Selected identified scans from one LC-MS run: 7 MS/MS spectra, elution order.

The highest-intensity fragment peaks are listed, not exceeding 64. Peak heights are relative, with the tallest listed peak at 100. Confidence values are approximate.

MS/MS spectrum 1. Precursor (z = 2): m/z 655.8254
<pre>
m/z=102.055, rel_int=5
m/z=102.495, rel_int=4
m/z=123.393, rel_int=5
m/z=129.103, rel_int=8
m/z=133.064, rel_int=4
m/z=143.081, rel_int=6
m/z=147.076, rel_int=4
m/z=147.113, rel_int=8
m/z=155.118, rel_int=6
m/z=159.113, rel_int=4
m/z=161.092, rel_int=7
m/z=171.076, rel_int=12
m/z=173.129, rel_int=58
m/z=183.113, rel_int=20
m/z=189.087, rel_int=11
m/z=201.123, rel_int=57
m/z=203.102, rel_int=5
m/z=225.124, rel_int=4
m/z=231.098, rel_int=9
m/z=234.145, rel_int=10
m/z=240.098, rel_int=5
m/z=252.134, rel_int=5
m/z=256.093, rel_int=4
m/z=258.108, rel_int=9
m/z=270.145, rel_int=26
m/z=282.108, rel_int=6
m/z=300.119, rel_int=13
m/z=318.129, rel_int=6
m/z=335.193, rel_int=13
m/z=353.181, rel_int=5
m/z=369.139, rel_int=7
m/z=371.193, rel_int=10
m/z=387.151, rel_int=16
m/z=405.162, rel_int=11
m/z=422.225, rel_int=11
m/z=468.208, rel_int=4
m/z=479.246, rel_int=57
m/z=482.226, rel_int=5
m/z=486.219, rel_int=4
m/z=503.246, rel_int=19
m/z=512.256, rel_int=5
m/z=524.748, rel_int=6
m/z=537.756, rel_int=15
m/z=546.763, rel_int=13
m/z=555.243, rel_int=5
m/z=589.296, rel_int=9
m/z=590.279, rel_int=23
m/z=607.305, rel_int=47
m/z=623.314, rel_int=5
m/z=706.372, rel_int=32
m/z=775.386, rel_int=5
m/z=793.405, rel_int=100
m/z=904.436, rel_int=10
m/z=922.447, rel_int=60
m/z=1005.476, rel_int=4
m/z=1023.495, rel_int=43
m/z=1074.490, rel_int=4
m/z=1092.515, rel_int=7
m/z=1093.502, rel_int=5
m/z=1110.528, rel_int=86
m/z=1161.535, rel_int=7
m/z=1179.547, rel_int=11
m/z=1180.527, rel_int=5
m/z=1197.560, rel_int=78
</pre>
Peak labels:
147.113  y(1) +K
234.145  y(2) +S
335.193  y(3) +T
422.225  y(4) +S
479.246  y(5) +G
607.305  y(6) +Q
706.372  y(7) +V
793.405  y(8) +S
922.447  y(9) +E
1023.495  y(10) +T
512.256  y(10)²⁺
1110.528  y(11) +S
1197.560  y(12) +S
201.123  b(2) +IS
129.103  y(1)-H2O
589.296  y(6)-H2O
590.279  y(6)-NH3
904.436  y(9)-H2O
1005.476  y(10)-H2O
503.246  y(10)-H2O²⁺
1092.515  y(11)-H2O
1093.502  y(11)-NH3
546.763  y(11)-H2O²⁺
1179.547  y(12)-H2O
1180.527  y(12)-NH3
183.113  b(2)-H2O
270.145  b(3)-H2O
371.193  b(4)-H2O
173.129  a(2)
161.092  int. ST-CO
171.076  int. ST-H2O
189.087  int. ST
203.102  int. TE-CO
231.098  int. TE
300.119  int. STE-H2O
318.129  int. STE
405.162  int. SSTE
102.055  E immonium
Potential peptides:
#1 ISSTESVQGSTSK, 0.99

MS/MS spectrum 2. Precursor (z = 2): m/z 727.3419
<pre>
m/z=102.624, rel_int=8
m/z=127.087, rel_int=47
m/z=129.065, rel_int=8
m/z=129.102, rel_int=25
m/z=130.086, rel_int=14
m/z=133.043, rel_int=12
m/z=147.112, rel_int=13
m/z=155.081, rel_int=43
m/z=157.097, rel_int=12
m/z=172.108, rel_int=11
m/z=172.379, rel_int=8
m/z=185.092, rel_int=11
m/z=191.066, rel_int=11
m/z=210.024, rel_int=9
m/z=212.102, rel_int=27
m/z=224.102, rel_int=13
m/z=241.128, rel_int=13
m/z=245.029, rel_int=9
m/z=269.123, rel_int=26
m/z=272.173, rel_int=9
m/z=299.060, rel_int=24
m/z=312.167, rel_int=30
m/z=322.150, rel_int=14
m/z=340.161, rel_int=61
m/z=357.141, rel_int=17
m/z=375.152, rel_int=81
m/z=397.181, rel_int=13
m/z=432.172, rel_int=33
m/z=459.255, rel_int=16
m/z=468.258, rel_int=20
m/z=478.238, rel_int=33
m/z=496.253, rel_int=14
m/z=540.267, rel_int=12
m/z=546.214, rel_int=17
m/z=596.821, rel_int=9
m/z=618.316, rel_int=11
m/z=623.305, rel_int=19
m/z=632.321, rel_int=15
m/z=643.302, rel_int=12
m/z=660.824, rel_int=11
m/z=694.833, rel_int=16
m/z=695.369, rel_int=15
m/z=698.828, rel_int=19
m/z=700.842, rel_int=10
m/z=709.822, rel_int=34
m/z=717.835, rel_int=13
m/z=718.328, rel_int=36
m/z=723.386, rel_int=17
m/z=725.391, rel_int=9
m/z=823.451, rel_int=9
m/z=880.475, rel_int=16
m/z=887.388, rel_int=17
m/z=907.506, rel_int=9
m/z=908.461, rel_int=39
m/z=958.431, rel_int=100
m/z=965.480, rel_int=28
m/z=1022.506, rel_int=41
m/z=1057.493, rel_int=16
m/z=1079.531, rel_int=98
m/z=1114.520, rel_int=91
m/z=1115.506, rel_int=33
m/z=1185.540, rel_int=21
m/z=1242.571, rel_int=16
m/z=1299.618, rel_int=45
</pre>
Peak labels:
191.066  y(2) +GD
375.152  y(4) +PS
432.172  y(5) +G
546.214  y(7) +GG
887.388  y(11)
958.431  y(12) +A
1057.493  y(13) +V
1114.520  y(14) +G
1185.540  y(15) +A
1242.571  y(16) +G
1299.618  y(17) +G
698.828  y(18)²⁺ +P
155.081  b(2) +GP
212.102  b(3) +G
269.123  b(4) +G
340.161  b(5) +A
397.181  b(6) +G
496.253  b(7) +V
723.386  b(9) +AR
908.461  b(12) +GGA
965.480  b(13) +G
1022.506  b(14) +G
1079.531  b(15) +G
540.267  b(15)²⁺
632.321  b(17)²⁺ +PS
660.824  b(18)²⁺ +G
357.141  y(4)-H2O
322.150  b(5)-H2O
478.238  b(7)-H2O
623.305  b(17)-H2O²⁺
127.087  a(2)
241.128  a(4)
312.167  a(5)
468.258  a(7)
880.475  a(12)
718.328  parent-H2O²⁺
129.065  int. GA
129.102  int. GV-CO
157.097  int. GV
185.092  int. PS
Potential peptides:
#1 GPGGAGVARGGAGGGPSGD, 0.99

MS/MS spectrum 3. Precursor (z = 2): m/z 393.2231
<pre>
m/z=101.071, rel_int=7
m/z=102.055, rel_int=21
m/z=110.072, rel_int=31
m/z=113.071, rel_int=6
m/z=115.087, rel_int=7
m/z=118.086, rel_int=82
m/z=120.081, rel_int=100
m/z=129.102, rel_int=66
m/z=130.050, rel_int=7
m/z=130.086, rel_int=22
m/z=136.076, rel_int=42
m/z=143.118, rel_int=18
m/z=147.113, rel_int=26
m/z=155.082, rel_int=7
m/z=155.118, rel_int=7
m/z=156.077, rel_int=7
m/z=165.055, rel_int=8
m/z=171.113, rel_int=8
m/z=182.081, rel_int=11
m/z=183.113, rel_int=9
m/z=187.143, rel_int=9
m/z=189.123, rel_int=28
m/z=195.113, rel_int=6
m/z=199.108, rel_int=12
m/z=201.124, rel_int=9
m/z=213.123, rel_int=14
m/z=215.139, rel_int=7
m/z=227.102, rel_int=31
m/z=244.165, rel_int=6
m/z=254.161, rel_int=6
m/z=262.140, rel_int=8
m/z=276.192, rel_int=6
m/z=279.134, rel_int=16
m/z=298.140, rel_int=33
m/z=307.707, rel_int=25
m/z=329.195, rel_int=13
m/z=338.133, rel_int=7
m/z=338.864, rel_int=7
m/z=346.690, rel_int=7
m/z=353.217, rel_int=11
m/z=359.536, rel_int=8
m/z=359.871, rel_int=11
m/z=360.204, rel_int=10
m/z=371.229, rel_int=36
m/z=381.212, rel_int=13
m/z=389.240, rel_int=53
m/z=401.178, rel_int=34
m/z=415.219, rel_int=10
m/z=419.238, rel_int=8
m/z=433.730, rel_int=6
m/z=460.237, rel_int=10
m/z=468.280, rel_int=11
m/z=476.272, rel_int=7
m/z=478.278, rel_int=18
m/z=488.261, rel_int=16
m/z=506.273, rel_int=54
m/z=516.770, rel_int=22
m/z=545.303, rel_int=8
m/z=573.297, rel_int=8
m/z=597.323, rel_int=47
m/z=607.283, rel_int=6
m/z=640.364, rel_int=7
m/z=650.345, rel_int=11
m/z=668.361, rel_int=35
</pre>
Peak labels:
118.086  y(1) +V
189.123  y(2) +A
415.219  y(4) +PE
371.229  b(3) +KIE
468.280  b(4) +P
597.323  b(5) +E
668.361  b(6) +A
171.113  y(2)-H2O
353.217  b(3)-H2O
650.345  b(6)-H2O
640.364  a(6)
298.140  int. PEA
102.055  E immonium
Potential peptides:
#1 KIEPEAV, 0.85

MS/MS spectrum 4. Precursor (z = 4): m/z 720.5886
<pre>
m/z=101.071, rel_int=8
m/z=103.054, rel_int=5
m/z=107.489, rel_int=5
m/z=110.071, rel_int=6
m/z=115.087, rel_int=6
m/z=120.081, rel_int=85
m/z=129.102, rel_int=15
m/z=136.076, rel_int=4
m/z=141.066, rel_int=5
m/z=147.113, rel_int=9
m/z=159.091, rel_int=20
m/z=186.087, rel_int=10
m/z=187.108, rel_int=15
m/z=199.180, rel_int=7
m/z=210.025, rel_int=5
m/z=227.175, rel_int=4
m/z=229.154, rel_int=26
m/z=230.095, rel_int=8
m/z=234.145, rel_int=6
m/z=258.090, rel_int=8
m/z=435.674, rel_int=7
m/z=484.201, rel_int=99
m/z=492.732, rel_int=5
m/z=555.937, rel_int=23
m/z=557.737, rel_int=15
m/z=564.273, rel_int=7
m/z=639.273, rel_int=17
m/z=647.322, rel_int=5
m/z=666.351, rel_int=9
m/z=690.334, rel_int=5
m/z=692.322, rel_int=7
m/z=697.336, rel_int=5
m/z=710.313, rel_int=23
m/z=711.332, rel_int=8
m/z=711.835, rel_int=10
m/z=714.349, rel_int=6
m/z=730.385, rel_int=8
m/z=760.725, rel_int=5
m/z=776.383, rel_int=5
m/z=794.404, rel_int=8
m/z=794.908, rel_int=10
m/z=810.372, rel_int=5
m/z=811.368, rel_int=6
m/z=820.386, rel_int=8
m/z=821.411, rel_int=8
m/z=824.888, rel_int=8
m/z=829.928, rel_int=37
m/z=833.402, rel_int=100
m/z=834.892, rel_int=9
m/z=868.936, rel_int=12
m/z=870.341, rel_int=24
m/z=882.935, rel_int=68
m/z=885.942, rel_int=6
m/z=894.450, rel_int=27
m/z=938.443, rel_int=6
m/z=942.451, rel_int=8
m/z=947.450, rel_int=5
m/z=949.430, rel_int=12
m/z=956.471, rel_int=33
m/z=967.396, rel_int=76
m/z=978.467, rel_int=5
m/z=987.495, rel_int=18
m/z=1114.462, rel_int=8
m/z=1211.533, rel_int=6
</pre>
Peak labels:
147.113  y(1) +K
234.145  y(2) +S
639.273  y(6)
710.313  y(7) +A
870.341  y(8) +C[Carbamidomethyl]
435.674  y(8)²⁺
967.396  y(9) +P
484.201  y(9)²⁺
1114.462  y(10) +F
557.737  y(10)²⁺
227.175  b(2) +LL
833.402  b(14)²⁺
555.937  b(14)³⁺
882.935  b(15)²⁺ +V
956.471  b(16)²⁺ +F
129.102  y(1)-H2O
824.888  b(14)-NH3²⁺
199.180  a(2)
230.095  int. PC[Carbamidomethyl]-CO
258.090  int. PC[Carbamidomethyl]
101.071  Q immonium
110.071  H immonium
120.081  F immonium
Potential peptides:
#1 LLQKERLHGEGC[Carbamidomethyl]EDVFPC[Carbamidomethyl]AGSC[Carbamidomethyl]TSK via the M+1 peak, 0.90

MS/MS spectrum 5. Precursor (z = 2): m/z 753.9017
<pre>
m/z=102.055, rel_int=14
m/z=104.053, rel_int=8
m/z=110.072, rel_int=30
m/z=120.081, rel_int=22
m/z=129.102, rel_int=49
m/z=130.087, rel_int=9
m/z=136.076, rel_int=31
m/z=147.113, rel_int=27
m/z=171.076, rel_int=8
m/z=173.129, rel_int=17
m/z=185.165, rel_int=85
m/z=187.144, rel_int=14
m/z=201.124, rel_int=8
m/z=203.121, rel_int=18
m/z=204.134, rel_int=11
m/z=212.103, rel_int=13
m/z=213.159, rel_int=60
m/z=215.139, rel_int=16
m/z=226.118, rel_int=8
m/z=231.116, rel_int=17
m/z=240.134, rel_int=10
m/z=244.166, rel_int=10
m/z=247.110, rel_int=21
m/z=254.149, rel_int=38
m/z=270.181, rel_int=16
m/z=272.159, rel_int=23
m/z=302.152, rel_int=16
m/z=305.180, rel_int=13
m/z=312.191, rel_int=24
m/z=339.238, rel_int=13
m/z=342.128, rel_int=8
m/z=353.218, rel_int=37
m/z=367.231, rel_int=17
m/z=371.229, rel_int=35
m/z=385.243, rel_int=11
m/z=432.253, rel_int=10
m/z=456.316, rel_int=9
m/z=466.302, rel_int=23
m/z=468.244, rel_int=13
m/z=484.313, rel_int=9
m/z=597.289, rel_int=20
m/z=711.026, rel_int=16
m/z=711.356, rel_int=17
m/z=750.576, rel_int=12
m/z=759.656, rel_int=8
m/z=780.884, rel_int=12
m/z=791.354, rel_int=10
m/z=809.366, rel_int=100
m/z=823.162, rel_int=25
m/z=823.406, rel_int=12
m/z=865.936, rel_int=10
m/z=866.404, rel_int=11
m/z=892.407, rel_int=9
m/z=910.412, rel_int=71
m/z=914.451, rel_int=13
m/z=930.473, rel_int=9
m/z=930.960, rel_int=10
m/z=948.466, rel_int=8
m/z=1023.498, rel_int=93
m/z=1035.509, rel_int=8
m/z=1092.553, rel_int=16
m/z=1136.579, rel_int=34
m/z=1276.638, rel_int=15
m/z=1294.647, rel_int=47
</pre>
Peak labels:
147.113  y(1) +K
204.134  y(2) +G
305.180  y(3) +T
468.244  y(4) +Y
597.289  y(5) +E
809.366  y(7) +PD
910.412  y(8) +T
1023.498  y(9) +I
1136.579  y(10) +I
1294.647  y(12) +GT
213.159  b(2) +VL
270.181  b(3) +G
371.229  b(4) +T
484.313  b(5) +I
129.102  y(1)-H2O
130.087  y(1)-NH3
791.354  y(7)-H2O
892.407  y(8)-H2O
1276.638  y(12)-H2O
353.218  b(4)-H2O
466.302  b(5)-H2O
185.165  a(2)
456.316  a(5)
187.144  int. TI-CO
215.139  int. TI
254.149  int. LGT-H2O
272.159  int. LGT
312.191  int. ITP
342.128  int. PDE
385.243  int. LGTI
102.055  E immonium
136.076  Y immonium
Potential peptides:
#1 VLGTIITPDEYTGK, 0.99

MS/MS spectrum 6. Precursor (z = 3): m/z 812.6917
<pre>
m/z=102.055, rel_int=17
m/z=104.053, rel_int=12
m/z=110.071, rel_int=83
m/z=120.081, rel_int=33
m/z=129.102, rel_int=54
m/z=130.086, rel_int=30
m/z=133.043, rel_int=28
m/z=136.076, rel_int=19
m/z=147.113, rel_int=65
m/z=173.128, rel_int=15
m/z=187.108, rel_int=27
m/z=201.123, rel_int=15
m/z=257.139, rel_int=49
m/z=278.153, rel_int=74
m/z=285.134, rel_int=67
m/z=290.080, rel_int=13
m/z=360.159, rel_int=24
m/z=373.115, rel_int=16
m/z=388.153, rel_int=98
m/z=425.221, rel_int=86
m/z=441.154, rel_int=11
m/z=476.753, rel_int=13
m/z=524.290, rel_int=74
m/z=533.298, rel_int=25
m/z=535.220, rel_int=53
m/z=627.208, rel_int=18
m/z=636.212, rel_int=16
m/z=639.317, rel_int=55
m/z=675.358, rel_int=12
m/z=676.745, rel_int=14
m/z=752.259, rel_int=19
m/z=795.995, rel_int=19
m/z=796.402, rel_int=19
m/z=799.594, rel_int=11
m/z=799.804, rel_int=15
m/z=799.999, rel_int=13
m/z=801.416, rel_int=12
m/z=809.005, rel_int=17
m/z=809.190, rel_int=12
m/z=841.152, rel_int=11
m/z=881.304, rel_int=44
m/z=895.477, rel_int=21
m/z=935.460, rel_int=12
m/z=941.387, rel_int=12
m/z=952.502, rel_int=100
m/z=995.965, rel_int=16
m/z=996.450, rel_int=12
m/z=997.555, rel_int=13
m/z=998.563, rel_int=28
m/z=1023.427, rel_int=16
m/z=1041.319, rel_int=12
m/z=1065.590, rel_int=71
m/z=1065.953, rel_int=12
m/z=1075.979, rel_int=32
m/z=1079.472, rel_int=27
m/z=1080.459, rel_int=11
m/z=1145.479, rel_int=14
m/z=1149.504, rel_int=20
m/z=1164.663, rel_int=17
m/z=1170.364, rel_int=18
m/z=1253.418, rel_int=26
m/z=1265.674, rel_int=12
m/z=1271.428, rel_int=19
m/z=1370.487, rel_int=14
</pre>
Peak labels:
147.113  y(1) +K
278.153  y(2) +M
895.477  y(7)
952.502  y(8) +G
476.753  y(8)²⁺
1065.590  y(9) +L
533.298  y(9)²⁺
1164.663  y(10) +V
995.965  y(16)²⁺
1075.979  y(17)²⁺ +C[Carbamidomethyl]
1149.504  y(18)²⁺ +F
285.134  b(2) +HF
752.259  b(5) +C[Carbamidomethyl]C[Carbamidomethyl]F
881.304  b(6) +E
441.154  b(6)²⁺
1041.319  b(7) +C[Carbamidomethyl]
1170.364  b(8) +E
1271.428  b(9) +T
636.212  b(9)²⁺
1370.487  b(10) +V
941.387  b(15)²⁺
1079.472  b(17)²⁺ +YI
129.102  y(1)-H2O
130.086  y(1)-NH3
935.460  y(8)-NH3
1253.418  b(9)-H2O
627.208  b(9)-H2O²⁺
676.745  b(10)-H2O²⁺
257.139  a(2)
173.128  int. TV-CO
201.123  int. TV
290.080  int. EC[Carbamidomethyl]
102.055  E immonium
104.053  M immonium
110.071  H immonium
120.081  F immonium
133.043  C(cam) immonium
136.076  Y immonium
Potential peptides:
#1 HFC[Carbamidomethyl]C[Carbamidomethyl]FEC[Carbamidomethyl]ETVLGGQRYIMK via the M+1 peak, 0.90

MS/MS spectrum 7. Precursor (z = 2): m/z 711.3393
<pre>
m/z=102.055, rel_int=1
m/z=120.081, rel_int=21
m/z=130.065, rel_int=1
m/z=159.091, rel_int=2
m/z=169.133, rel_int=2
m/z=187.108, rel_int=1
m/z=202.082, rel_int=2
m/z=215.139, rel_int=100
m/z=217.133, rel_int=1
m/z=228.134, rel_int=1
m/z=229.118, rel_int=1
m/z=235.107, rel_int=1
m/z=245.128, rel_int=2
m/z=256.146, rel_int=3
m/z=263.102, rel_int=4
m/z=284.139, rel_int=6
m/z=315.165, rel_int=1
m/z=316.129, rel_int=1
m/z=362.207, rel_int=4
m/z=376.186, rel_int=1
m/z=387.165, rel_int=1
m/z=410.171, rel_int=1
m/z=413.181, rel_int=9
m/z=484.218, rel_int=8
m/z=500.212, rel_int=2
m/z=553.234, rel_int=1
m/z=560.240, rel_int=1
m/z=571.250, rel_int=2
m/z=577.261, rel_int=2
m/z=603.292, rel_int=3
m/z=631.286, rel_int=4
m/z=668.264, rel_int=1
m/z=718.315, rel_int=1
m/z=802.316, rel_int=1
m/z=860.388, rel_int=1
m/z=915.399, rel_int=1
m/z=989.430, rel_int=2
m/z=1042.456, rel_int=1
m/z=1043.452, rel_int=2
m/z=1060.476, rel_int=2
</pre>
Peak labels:
215.139  y(2) +PV
362.207  y(3) +F
263.102  b(2) +FD
376.186  b(3) +L
577.261  b(5) +NS
860.388  b(7) +PW
989.430  b(8) +E
1060.476  b(9) +A
560.240  b(5)-NH3
1042.456  b(9)-H2O
1043.452  b(9)-NH3
235.107  a(2)
202.082  int. NS
217.133  int. FP-CO
228.134  int. LN
229.118  int. DL
245.128  int. FP
256.146  int. PW-CO
284.139  int. PW
315.165  int. LNS
316.129  int. WE
387.165  int. WEA
413.181  int. PWE
484.218  int. PWEA
500.212  int. SPWE
631.286  int. PWEAF
102.055  E immonium
120.081  F immonium
159.091  W immonium
Potential peptides:
#1 FDLNSPWEAFPV, 0.99

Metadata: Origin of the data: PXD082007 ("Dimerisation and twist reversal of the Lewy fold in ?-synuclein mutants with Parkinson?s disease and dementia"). The sample is from Homo sapiens. Experimental condition: material: brain; extract: sarkosyl-insoluble fraction; method: label-free LC-MS/MS, Q Exactive Plus. The proteins had been digested by trypsin. Fragmentation by HCD.